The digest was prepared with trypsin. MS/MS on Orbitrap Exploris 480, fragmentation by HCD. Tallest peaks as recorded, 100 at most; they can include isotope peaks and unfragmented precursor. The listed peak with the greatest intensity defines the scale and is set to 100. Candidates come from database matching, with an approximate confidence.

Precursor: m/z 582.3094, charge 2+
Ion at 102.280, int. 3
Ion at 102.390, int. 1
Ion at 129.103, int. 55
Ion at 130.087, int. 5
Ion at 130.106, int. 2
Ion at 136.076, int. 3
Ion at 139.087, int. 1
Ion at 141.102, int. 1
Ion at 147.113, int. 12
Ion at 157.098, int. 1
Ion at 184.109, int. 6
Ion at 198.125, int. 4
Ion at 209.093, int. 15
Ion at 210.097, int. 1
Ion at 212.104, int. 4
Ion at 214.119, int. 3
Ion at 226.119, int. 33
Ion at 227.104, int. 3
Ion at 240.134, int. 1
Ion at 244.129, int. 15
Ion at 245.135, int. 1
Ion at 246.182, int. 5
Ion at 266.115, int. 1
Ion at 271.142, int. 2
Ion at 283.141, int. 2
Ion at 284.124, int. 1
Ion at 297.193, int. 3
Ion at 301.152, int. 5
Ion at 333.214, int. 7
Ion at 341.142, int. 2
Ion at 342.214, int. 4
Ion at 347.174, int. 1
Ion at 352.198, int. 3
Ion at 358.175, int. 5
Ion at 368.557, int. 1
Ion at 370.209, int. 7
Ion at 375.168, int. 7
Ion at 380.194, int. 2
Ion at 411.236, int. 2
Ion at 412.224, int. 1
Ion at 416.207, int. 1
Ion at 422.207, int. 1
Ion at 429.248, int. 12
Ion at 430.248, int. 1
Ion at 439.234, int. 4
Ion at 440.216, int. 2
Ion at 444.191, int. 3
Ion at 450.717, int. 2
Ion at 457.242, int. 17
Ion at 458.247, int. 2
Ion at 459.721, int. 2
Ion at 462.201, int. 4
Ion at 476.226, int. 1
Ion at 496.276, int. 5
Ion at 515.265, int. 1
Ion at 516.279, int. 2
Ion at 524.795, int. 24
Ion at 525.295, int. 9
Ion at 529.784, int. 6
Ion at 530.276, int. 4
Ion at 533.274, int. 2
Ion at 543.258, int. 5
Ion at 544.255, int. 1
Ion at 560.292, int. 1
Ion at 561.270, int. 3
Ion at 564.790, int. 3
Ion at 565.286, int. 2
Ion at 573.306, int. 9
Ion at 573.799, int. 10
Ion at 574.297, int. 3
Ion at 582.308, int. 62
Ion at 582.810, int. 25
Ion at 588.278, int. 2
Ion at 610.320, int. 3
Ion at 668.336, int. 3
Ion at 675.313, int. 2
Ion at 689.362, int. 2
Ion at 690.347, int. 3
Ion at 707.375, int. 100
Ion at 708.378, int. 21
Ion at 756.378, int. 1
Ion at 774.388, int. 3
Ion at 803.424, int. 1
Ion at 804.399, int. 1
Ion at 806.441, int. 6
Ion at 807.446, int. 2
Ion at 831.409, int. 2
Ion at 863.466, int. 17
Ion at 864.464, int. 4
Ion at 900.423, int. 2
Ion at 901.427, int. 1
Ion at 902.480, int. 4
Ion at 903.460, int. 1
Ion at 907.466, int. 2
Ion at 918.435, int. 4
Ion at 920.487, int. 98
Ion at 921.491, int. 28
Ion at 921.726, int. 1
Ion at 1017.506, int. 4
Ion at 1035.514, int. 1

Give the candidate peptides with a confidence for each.
DKGGVPNYSVK
How sure: 99%
Close rivals: n/a

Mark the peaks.
y1-H2O+ 129.103, y1-NH3+ 130.087, y1-H2O+ 13C 130.106, Y immonium 136.076, y1+ 147.113, int GV 157.098, int PN-CO 184.109, int PN 212.104, int GGV 214.119, b2-H2O+ 226.119, b2-NH3+ 227.104, b2+ 244.129, b2+ 13C 245.135, y2+ 246.182, b3-H2O+ 283.141, b3-NH3+ 284.124, b3+ 301.152, y3+ 333.214, int KGGV 342.214, b4+ 358.175, int PNY 375.168, b8++ 416.207, a5+ 429.248, a5+ 13C 430.248, b5-H2O+ 439.234, b5-NH3+ 440.216, b9-H2O++ 450.717, b5+ 457.242, b5+ 13C 458.247, b9++ 459.721, int PNYS 462.201, y4+ 496.276, y10-NH3++ 516.279, y10++ 524.795, y10++ 13C 525.295, int PNYSV 561.270, precursor-H2O++ 573.306, precursor-NH3++ 573.799, precursor-NH3++ 13C 574.297, precursor++ 582.308, precursor++ 13C 582.810, y5+ 610.320, b7+ 668.336, y6-H2O+ 689.362, y6-NH3+ 690.347, y6+ 707.375, y6+ 13C 708.378, y7+ 806.441, y7+ 13C 807.446, b8+ 831.409, y8+ 863.466, y8+ 13C 864.464, b9-H2O+ 900.423, b9-H2O+ 13C 901.427, y9-H2O+ 902.480, y9-NH3+ 903.460, b9+ 918.435, y9+ 920.487, y9+ 13C 921.491, b10+ 1017.506

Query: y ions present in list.
y1, y2, y3, y4, y5, y6, y7, y8, y9 and y10.

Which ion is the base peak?
m/z 707.375 represents y6+, namely the last 6 residues (PNYSVK), charge 1+.

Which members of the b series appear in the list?
b2, b3, b4, b5, b7, b8, b9 and b10.